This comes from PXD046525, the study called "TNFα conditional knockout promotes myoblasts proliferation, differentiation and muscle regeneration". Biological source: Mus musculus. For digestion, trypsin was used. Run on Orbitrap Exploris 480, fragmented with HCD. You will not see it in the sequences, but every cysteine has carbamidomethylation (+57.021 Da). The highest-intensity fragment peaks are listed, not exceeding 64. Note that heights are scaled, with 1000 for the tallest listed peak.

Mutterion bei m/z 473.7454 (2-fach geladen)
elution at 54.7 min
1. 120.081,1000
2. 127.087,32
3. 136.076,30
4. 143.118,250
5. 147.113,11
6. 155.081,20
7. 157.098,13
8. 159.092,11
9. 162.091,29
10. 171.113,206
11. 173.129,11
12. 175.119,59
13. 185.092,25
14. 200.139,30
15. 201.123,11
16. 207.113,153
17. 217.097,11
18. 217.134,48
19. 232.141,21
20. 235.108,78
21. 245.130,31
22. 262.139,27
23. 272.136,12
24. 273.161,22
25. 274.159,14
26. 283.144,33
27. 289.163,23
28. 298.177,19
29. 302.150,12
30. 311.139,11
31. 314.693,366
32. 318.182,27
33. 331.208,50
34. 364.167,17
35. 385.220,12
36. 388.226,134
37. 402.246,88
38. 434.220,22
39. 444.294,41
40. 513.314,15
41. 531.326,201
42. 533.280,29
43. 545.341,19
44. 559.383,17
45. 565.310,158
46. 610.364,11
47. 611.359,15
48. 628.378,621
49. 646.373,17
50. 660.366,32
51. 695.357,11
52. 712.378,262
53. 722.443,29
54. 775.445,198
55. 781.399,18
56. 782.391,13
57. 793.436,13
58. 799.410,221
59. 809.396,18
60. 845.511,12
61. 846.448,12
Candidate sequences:
* FSFYLNR, probability 99%
Chemical formula: C46H63N11O11; Intensity explained: 44%; Bonds covered: 6 of 6; Neutral mass: 945.476 Da; Peptide ends: one end was not made by the enzyme
Matched peaks:
  120.081 F immonium
  712.378 y5
  799.410 y6
  565.310 y4
  207.113 a2
  402.246 y3
  235.108 b2
  175.119 y1
  283.144 internal FY-CO
  136.076 Y immonium
  289.163 y2
  781.399 y6-H2O
  364.167 b3-H2O
  272.136 y2-NH3
  385.220 y3-NH3
  217.097 b2-H2O
  311.139 internal FY
  695.357 y5-NH3